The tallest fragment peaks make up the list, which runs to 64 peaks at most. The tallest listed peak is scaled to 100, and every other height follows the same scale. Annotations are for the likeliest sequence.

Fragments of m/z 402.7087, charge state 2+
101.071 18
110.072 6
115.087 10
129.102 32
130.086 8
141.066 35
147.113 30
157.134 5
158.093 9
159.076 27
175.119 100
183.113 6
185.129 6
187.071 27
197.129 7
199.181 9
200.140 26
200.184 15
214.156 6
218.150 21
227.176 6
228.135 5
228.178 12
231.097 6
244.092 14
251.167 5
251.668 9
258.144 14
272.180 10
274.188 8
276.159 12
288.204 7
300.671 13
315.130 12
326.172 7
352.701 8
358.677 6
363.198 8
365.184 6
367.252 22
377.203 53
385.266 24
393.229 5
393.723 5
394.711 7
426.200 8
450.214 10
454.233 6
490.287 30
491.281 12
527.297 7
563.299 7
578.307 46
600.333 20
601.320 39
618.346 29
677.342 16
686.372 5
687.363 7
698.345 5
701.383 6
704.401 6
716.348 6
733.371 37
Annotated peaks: 101.07 [Q immonium], 129.10 [y1-H2O+], 130.09 [y1-NH3+], 147.11 [y1+], 159.08 [a2+], 187.07 [b2+], 258.14 [y2-H2O+], 276.16 [y2+], 300.67 [y5-H2O++], 315.13 [b3+], 358.68 [y6-NH3++], 377.20 [y3+], 490.29 [y4+], 600.33 [y5-H2O+], 601.32 [y5-NH3+], 618.35 [y5+], 716.35 [y6-NH3+], 733.37 [y6+]
Peptide matches: {"ADQITEK": "99%"}
Modified residues: none
Molecular formula: C33H57N9O14
Calculated mass: 803.4025 Da
Precursor error: +0.4 ppm
Bonds covered: 6 of 6
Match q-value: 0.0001
Source protein: Trigger factor (tig, B2UQZ3)
Position in protein: 295-301
Organism: Akkermansia muciniphila
Measured neutral mass: 803.403 Da
Residues whose order the peaks leave open: none

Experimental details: The sample under study is from Akkermansia muciniphila ATCC BAA-835. Sample conditions: strain: MucT (ATCC BAA-835); material: cells; medium: basal medium; treatment: vehicle control; time: 12 h. The digesting enzyme was trypsin. MS/MS on Orbitrap Exploris 480, fragmentation by HCD.